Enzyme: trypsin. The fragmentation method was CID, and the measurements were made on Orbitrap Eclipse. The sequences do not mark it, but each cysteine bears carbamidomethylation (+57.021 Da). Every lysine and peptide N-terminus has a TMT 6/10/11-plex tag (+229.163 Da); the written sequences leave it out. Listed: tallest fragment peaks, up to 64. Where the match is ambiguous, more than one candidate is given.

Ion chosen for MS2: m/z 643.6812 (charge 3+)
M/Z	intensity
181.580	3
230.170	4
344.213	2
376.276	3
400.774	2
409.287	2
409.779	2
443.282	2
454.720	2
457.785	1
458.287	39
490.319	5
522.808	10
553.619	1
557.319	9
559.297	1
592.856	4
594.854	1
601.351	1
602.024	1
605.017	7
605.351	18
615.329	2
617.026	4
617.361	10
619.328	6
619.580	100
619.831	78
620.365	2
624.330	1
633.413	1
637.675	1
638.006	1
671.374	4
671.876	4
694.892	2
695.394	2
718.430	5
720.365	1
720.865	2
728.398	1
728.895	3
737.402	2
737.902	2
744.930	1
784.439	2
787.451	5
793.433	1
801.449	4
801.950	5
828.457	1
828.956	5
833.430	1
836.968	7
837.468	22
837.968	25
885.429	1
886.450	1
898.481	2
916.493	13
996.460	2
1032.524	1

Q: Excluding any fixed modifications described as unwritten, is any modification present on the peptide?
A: Yes. To be listed: phosphorylation on S6.

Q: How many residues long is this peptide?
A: A total of 10 residues.

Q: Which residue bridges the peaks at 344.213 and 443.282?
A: The separation is 99.069, consistent with valine (V) at residue mass 99.068.

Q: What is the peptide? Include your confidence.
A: NVKDES[Phospho]VENK, 99%

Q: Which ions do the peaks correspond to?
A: 376.276 [y1], 490.319 [y2], 718.430 [y4], 885.429 [y5], 344.213 [b1], 443.282 [b2], 400.774 [b3++], 458.287 [b4++], 522.808 [b5++], 720.365 [b8++], 601.351 [y3-H2O], 787.451 [y5-H3PO4], 916.493 [y6-H3PO4], 996.460 [y6-H2O], 694.892 [y8-H3PO4++], 557.319 [b6-H3PO4++], 671.374 [b8-H3PO4++], 728.398 [b9-H3PO4++], 637.675 [precursor-H2O+++], 638.006 [precursor-NH3+++], 230.170 [cleaved tag], 671.876 [b8-H3PO4++ iso1], 695.394 [y8-H3PO4++ iso1]

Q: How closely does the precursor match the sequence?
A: Taking 643.6814 as the calculated m/z, the error equals -0.4 ppm.

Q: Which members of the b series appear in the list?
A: b1, b2, b3, b4, b5 and b8.

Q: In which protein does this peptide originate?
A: Serine/threonine protein kinase, putative (PF3D7_1450000, Q8IKX5), residues 15 to 24.